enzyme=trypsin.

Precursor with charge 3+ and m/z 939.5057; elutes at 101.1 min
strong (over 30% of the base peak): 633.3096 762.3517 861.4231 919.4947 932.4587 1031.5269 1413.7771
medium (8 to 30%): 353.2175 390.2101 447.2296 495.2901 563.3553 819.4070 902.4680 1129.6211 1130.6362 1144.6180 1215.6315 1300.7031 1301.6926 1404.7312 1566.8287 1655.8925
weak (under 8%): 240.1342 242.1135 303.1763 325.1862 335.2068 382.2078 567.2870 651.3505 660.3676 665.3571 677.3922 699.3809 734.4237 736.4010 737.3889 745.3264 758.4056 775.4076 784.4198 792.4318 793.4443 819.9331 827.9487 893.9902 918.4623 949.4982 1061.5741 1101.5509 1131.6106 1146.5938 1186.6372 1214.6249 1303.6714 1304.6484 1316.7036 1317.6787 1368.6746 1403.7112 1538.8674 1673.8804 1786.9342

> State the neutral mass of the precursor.
Neutral mass = 3 × (m/z − 1.00728) = 2815.495 Da.

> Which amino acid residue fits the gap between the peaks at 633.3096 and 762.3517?
Gap 129.0421: glutamate (E), residue mass 129.0426.

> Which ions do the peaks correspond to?
303.1763 = y2 +QR, 390.2101 = y3 +S, 447.2296 = y4 +G, 633.3096 = y5 +W, 762.3517 = y6 +E, 861.4231 = y7 +V, 932.4587 = y8 +A, 1031.5269 = y9 +V, 1144.6180 = y10 +L, 1215.6315 = y11 +A, 1316.7036 = y12 +T, 1403.7112 = y13 +S, 949.4982 = y18^2+, 240.1342 = b2 +(pyro)-QK, 353.2175 = b3 +L, 563.3553 = b5 +PL, 677.3922 = b6 +N, 734.4237 = b7 +G, 919.4947 = b9 +GQ, 1129.6211 = b11 +PL, 1186.6372 = b12 +G, 1300.7031 = b13 +N, 1413.7771 = b14 +L, 745.3264 = y6-NH3, 1061.5741 = y21-H2O^2+, 335.2068 = b3-H2O, 660.3676 = b6-NH3, 902.4680 = b9-NH3, 792.4318 = b16-H2O^2+, 1655.8925 = b17-NH3, 827.9487 = b17-H2O^2+, 325.1862 = int PLN, 382.2078 = int PLNG, 495.2901 = int PLGNL, 567.2870 = int PLNGGQ

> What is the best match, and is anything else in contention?
(pyro)-QKLPLNGGQPLGNLSTALVAVEWGSQR
Est. probability: 99%

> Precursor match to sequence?
Error in ppm: -1.0 (calculated m/z 939.5066).

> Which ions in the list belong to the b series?
b2, b3, b5, b6, b7, b9, b11, b12, b13 and b14.

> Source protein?
Inositol-1-monophosphatase (SMACR_00999, A0A8S8ZN28), residues 158 to 184.

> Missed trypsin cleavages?
After K2; 1 in total.